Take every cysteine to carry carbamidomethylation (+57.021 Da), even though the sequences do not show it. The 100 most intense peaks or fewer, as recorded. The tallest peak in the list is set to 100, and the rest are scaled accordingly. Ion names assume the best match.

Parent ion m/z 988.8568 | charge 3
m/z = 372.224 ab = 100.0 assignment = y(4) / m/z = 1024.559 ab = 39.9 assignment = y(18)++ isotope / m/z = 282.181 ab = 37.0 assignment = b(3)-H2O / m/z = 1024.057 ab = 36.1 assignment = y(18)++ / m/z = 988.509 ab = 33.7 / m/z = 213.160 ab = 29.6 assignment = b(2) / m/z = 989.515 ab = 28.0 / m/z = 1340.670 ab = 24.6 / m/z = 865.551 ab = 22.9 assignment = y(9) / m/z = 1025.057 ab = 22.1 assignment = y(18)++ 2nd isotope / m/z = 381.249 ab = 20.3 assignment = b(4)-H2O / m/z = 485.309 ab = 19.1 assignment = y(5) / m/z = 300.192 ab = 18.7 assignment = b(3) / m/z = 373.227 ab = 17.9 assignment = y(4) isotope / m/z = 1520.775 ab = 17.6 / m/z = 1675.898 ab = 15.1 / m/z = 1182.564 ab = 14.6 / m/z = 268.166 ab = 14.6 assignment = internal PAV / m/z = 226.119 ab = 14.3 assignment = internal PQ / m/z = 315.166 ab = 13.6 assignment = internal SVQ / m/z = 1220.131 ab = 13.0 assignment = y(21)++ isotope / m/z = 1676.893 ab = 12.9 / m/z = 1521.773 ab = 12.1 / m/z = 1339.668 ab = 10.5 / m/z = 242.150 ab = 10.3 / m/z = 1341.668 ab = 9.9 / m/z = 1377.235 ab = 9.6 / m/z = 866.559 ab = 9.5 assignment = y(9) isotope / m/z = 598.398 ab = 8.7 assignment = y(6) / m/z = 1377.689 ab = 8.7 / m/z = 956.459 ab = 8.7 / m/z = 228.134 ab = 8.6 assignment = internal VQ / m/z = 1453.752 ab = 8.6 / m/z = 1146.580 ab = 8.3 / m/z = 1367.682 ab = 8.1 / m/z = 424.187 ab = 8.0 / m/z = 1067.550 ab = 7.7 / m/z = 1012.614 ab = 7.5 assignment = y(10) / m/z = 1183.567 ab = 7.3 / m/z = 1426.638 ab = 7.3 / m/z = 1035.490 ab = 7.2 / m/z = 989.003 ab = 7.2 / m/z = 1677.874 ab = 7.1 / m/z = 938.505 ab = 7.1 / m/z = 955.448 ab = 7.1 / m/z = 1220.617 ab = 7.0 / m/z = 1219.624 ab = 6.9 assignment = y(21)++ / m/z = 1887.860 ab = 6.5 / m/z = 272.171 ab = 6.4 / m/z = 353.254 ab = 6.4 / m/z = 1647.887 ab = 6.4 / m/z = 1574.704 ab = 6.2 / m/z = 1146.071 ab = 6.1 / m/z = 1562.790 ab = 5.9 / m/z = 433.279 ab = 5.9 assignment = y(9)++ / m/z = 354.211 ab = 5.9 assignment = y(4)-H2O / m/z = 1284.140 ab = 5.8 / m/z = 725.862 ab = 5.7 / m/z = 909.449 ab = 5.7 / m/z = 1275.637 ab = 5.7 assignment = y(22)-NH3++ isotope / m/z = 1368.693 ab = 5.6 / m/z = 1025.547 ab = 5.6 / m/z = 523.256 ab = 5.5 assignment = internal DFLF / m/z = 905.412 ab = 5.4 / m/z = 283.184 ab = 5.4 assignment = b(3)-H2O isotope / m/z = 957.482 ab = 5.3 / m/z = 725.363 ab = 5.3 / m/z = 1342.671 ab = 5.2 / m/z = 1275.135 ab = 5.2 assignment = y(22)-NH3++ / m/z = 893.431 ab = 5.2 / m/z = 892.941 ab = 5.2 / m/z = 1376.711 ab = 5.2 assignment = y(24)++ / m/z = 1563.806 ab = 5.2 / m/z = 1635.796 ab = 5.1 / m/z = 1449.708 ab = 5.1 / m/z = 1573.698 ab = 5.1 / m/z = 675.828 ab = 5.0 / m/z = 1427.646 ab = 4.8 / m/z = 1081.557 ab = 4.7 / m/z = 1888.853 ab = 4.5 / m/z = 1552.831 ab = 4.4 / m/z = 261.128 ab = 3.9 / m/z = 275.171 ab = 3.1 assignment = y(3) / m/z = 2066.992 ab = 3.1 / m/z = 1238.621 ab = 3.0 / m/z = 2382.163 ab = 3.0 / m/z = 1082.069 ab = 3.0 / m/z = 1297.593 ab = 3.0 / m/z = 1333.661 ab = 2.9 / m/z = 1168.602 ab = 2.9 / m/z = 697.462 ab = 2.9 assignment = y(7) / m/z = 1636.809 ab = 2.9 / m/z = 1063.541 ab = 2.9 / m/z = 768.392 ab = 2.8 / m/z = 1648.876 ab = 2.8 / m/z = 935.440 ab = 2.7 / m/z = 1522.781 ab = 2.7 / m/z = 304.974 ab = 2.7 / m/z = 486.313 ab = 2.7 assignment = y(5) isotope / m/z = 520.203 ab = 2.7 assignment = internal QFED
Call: VISVQFEDPQYDRDFLFPAVILPGAK
Estimated confidence: 99%
Runners-up: -
PTMs: none
Chemical formula: C140H210N32O39
Calculated mass: 2963.5433 Da
Precursor error: +1.8 ppm
Protein match: CCHC-type domain-containing protein (DPMN_097485, A0A9D4R4S6)
Protein positions: 775-800
Protein's organism: Dreissena polymorpha
Order not fixed by the main ion series: V1-I2, V4-Q5, F6-D8, P9-L16, P18-A19, G24-K26

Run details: The sample analysed here came from Dreissena polymorpha. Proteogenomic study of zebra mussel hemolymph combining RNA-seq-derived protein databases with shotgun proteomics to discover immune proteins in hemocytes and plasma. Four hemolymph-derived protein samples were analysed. Digestion was done with trypsin. Instrument | Q Exactive.